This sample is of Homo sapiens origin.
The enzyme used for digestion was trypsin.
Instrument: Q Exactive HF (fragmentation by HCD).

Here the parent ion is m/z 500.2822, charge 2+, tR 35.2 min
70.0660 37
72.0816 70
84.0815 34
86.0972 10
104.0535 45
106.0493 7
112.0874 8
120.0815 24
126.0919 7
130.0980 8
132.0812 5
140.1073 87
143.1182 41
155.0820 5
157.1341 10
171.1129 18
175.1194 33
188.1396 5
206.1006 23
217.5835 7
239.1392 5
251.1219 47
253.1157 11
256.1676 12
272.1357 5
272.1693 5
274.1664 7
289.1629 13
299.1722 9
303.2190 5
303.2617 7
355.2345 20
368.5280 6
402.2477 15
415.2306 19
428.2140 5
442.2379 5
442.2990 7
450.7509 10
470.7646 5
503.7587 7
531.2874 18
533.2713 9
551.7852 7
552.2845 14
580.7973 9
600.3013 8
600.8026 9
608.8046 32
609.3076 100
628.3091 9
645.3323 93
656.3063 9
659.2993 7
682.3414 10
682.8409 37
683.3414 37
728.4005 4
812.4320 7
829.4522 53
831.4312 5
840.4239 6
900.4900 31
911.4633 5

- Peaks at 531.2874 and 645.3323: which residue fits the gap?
  It works out to 114.0449, which fits asparagine (N) (residue mass 114.0429).

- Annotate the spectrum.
  175.12 y1 +R | 289.16 y2 +N | 402.25 y3 +L | 531.29 y4 +E | 645.33 y5 +N | 829.45 y6 +K[Propionyl] | 415.23 y6 2+ | 900.49 y7 +A | 450.75 y7 2+ | 171.11 b2 +VA | 355.23 b3 +K[Propionyl] | 272.14 y2-NH3 | 628.31 y5-NH3 | 812.43 y6-NH3 | 442.24 y7-NH3 2+ | 143.12 a2 | 428.21 internal K[Propionyl]NE | 72.08 Imm-V | 86.10 Imm-L/I | 112.09 Imm-R-NH3

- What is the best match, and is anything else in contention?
  VAK[Propionyl]NELNR
Probability correct: 90%